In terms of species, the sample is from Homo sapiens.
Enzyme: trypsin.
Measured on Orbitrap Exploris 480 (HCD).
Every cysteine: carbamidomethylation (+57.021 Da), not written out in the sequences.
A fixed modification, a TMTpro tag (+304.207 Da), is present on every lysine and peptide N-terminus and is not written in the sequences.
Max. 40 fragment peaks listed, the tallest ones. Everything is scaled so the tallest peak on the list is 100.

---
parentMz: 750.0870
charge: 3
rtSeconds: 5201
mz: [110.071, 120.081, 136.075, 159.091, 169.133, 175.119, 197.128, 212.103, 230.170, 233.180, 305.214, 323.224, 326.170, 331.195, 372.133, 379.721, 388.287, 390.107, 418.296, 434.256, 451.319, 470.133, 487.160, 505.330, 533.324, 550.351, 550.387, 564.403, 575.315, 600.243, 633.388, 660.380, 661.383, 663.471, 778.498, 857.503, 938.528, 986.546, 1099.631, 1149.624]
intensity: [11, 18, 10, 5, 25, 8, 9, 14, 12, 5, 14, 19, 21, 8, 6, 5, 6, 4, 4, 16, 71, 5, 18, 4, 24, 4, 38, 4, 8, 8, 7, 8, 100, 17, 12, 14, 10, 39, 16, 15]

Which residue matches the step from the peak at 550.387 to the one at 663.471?
The separation is 113.084, consistent with leucine or isoleucine (L/I) at residue mass 113.084.

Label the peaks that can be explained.
451.319 is y1 +K, 550.387 is y2 +V, 663.471 is y3 +L, 778.498 is y4 +N(deam), 938.528 is y5 +C, 1149.624 is y7 +PN, 575.315 is y7++, 434.256 is b1 +E, 533.324 is b2 +V, 661.383 is b3 +Q, 857.503 is b5 +PV, 986.546 is b6 +E, 1099.631 is b7 +L, 505.330 is a2, 633.388 is a3, 169.133 is internal-PV-CO, 197.128 is internal-PV, 212.103 is internal-PN, 326.170 is internal-PVE, 372.133 is internal-PNC, 390.107 is internal-NCN(deam), 487.160 is internal-PNCN(deam), 600.243 is internal-PNCN(deam)L, 305.214 is intact tag

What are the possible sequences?
EVQPVELPNCN(deam)LVK
Confidence in the match: 99%
Runners-up: none found

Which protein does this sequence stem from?
Serum paraoxonase/arylesterase 1 (PON1, P27169), residues 33 to 46.